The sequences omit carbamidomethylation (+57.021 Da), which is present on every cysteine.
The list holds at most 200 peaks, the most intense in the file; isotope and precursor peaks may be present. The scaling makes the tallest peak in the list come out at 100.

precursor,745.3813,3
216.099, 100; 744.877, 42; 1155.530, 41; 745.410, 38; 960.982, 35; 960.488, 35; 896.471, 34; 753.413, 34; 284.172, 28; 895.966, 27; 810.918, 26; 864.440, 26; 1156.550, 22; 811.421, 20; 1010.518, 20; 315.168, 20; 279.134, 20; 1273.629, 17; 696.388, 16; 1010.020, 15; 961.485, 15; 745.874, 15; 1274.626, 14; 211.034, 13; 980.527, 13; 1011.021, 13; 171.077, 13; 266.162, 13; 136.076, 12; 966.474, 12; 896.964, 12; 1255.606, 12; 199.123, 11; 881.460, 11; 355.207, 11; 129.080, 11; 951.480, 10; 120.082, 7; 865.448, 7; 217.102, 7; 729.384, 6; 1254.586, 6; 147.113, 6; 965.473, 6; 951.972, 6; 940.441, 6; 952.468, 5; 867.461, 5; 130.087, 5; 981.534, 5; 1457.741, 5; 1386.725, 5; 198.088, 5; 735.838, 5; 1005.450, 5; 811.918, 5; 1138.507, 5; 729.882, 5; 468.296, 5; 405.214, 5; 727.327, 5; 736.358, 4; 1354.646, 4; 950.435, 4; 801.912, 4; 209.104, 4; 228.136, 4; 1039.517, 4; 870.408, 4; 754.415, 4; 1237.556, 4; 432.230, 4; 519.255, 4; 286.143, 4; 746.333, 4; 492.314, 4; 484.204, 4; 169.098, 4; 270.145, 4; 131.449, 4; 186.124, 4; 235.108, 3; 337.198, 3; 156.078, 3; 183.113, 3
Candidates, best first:
1. TNVEGIYAIGDVVQGPMLAHK, carrying a sodium ion in place of a proton (+21.982 Da) at an undetermined site (prob. 90%)
Source protein: Dihydrolipoyl dehydrogenase (lpdA-2, Q57AY0) | Location: 304-324 | Protein's organism: Brucella abortus | Measured neutral mass: 2233.122 Da
Peak assignments: y1-NH3 at 130.087, imm(Y) at 136.076, y1 at 147.113, b2-H2O at 198.088, internal AH at 209.104, b2 at 216.099, b2 13C at 217.102, internal VQ at 228.136, internal YA at 235.108, y2-H2O at 266.162, y2 at 284.172, b3 at 315.168, y3-H2O at 337.198, y3 at 355.207, internal GIYA at 405.214, y4 at 468.296, b5-NH3 at 484.204, y6 at 696.388, y14^2+ at 729.384, y14^2+ 13C at 729.882, y7 at 753.413, y7 13C at 754.415, y15-H2O^2+ at 801.912, y15^2+ at 810.918, y15^2+ 13C at 811.421, y15^2+ 13C2 at 811.918, y8-NH3 at 864.440, y8-NH3 13C at 865.448, y16^2+ at 867.461, y8 at 881.460, y17^2+ at 895.966, y17^2+ 13C at 896.471, y18-H2O^2+ at 951.480, y18^2+ at 960.488, y18^2+ 13C at 960.982, y18^2+ 13C2 at 961.485, y9 at 980.527, y9 13C at 981.534, y19^2+ at 1010.020, y19^2+ 13C at 1010.518, y19^2+ 13C2 at 1011.021, b11-NH3 at 1138.507, b11 at 1155.530, b12-NH3 at 1237.556, b12 at 1254.586, y12-H2O at 1255.606, y12 at 1273.629, y12 13C at 1274.626, y13 at 1386.725, y14 at 1457.741

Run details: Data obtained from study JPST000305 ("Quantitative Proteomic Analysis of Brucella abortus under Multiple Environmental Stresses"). This one is from Brucella abortus. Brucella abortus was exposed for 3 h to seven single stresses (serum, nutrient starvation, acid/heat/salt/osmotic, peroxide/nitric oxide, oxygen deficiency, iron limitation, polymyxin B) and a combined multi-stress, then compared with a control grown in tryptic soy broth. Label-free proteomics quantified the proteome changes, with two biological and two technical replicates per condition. Experimental condition: strain: 104-M; material: cells. The protease here was trypsin. The measurements were made on Q Exactive.